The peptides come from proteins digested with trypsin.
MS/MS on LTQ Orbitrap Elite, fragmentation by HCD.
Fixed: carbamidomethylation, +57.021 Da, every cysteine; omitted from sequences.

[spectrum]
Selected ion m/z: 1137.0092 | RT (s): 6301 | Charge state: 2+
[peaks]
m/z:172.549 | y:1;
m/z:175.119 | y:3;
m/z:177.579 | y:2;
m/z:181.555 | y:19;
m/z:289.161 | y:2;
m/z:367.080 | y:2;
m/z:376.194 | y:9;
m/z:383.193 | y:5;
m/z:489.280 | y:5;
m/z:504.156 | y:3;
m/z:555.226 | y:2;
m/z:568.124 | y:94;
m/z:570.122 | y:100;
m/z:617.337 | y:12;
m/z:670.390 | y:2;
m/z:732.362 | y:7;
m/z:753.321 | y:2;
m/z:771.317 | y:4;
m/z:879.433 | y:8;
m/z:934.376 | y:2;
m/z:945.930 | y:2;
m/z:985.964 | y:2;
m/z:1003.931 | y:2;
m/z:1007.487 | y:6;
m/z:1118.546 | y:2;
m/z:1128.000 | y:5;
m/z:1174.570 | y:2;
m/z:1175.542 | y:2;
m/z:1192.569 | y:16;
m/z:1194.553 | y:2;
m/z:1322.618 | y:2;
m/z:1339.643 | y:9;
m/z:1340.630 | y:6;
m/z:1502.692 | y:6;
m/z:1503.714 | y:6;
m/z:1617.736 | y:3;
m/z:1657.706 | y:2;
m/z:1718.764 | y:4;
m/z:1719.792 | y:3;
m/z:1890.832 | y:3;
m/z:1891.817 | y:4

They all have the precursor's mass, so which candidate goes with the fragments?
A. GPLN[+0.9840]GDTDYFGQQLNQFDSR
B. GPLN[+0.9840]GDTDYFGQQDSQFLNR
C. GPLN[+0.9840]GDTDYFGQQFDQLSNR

The answer is C, GPLN[+0.9840]GDTDYFGQQFDQLSNR.

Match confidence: very likely, 95%
Labelled peaks:
| m/z | ion |
|---|---|
| 175.119 | y(1) |
| 289.161 | y(2) |
| 376.194 | y(3) |
| 383.193 | b(4) |
| 489.280 | y(4) |
| 617.337 | y(5) |
| 732.362 | y(6) |
| 771.317 | b(8) |
| 879.433 | y(7) |
| 934.376 | b(9) |
| 945.930 | y(16)²⁺ |
| 1007.487 | y(8) |
| 1128.000 | precursor-H2O²⁺ |
| 1174.570 | y(10)-H2O |
| 1175.542 | y(10)-NH3 |
| 1192.569 | y(10) |
| 1322.618 | y(11)-NH3 |
| 1339.643 | y(11) |
| 1502.692 | y(12) |
| 1617.736 | y(13) |
| 1718.764 | y(14) |
| 1890.832 | y(16) |